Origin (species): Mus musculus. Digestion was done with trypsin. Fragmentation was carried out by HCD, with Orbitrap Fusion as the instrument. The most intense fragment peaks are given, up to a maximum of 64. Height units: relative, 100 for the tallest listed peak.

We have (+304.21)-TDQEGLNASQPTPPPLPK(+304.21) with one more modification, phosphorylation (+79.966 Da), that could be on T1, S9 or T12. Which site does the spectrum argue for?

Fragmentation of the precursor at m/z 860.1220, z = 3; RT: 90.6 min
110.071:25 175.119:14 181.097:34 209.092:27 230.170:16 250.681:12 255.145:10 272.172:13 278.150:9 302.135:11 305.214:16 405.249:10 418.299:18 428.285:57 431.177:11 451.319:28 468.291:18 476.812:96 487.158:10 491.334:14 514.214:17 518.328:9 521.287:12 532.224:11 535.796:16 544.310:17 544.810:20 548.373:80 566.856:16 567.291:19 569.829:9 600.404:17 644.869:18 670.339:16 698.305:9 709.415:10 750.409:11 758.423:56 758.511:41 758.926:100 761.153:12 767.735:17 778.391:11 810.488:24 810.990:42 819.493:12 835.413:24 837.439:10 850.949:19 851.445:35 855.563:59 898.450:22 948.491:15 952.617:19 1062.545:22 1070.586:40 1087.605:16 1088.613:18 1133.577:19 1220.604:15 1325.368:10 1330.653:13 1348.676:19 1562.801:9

Answer: T12 ((+304.21)-TDQEGLNASQPT(+79.97)PPPLPK(+304.21)). The modification must be on T12, not on S9, to fit b9 at 1220.604 and b10 at 1348.676. T12, not T1, is consistent with b5 at 835.413, b7 at 1062.545 and b10 at 1348.676.

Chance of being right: 99%
Peak identities:
  451.319 y1
  548.373 y2
  758.511 y4
  855.563 y5
  428.285 y5(2+)
  952.617 y6
  476.812 y6(2+)
  521.287 b2
  778.391 b4
  835.413 b5
  948.491 b6
  1062.545 b7
  1133.577 b8
  1220.604 b9
  1348.676 b10
  518.328 y7-98(2+)
  566.856 y8-98(2+)
  1330.653 b10-18
  405.249 internal PPPL
  305.214 whole tag